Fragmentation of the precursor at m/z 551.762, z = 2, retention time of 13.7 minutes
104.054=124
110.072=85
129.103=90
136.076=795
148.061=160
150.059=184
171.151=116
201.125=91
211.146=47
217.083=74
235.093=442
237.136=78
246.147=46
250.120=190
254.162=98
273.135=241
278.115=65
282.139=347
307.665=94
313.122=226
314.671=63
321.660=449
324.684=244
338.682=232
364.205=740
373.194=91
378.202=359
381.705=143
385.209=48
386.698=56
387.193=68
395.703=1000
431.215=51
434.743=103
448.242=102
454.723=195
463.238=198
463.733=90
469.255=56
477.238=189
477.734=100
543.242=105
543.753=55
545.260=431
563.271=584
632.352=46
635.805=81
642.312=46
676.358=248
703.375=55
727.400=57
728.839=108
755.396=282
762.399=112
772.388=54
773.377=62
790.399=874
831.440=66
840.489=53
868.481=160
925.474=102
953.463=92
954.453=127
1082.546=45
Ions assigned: 395.703 is b7++ | 790.399 is b7 | 136.076 is Imm-Y | 563.271 is b5 | 545.260 is b5-H2O | 282.139 is b5++ | 676.358 is b6 | 273.135 is b5-H2O++ | 338.682 is b6++ | 313.122 is y2 | 250.120 is int NY-CO | 477.238 is b8++ | 150.059 is y1 | 104.054 is Imm-M | 762.399 is a7 | 543.242 is p-NH3++ | 925.474 is a8 | 448.242 is b4 | 254.162 is b2 | 953.463 is b8 | 110.072 is Imm-H | 237.136 is b2-NH3 | 387.193 is b7-NH3++ | 278.115 is int NY | 773.377 is b7-NH3 | 386.698 is b7-H2O++ | 772.388 is b7-H2O | 431.215 is b4-NH3
Peptide: RPGHDINYM (confidence 99%)
Elemental formula: C47H71N15O14S
Matched intensity: 57%
Source protein: Crotonobetainyl-CoA:carnitine CoA-transferase CaiB (SAMN02745219_00381, A0A1M6BBY9)
Observed mass: 1101.509 Da
Order not fixed by the main ion series: R1-P2, G3-H4

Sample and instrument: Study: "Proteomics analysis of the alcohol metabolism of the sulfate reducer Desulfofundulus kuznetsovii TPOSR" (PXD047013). The specimen is from Desulfofundulus sp. TPOSR. Recorded for this sample: strain: TPOSR (DSM 110707); genome: GCF_011393055.1; material: cells; treatment: methanol (20 mM) as electron donor; time: mid-exponential phase. Protease used: trypsin. Measured on Orbitrap Exploris 480 (HCD).